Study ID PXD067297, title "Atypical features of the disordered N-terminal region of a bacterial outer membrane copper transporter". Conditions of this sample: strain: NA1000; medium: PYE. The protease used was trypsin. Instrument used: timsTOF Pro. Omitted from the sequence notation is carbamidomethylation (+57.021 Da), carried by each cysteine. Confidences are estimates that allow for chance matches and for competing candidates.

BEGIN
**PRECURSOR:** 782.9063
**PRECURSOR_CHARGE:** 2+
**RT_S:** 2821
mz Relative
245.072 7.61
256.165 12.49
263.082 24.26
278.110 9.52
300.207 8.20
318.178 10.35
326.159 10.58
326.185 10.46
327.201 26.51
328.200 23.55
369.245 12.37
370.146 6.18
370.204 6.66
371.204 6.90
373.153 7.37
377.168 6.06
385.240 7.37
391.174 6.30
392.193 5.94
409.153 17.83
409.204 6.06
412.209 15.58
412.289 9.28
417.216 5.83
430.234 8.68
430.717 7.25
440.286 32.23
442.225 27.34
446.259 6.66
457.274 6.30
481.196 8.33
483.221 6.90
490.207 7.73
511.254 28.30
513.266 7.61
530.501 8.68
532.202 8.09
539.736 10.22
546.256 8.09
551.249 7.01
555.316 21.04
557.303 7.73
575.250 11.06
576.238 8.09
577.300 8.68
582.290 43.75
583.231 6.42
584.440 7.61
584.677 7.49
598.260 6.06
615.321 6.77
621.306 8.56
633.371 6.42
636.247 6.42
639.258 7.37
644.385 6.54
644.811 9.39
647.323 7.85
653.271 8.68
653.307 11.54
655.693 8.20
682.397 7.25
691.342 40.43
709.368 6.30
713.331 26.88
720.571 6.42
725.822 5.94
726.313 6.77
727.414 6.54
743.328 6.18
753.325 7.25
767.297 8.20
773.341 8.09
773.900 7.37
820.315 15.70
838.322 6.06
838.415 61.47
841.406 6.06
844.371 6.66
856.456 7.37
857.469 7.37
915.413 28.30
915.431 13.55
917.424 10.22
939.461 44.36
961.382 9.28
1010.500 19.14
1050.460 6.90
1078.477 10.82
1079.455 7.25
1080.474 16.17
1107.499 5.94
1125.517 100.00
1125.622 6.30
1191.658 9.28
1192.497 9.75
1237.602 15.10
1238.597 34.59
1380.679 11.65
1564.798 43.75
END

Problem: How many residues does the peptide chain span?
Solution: The peptide is 16 residues long.

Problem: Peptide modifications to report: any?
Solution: No.

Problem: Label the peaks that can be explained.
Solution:
b3: 256.165
b4: 327.201
a5: 412.289
b5: 440.286
y4: 446.259
b6: 555.316
y5: 577.300
y7: 691.342
p-H2O++: 773.900
y8: 838.415
b9-H2O: 856.456
y9: 939.461
y10: 1010.500
y11-H2O: 1107.499
y11: 1125.517
y12: 1238.597
y14: 1380.679
p: 1564.798

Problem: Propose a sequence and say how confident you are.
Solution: LAAAIDATFGGMDALK
Conf.: very high
Other contenders: nothing close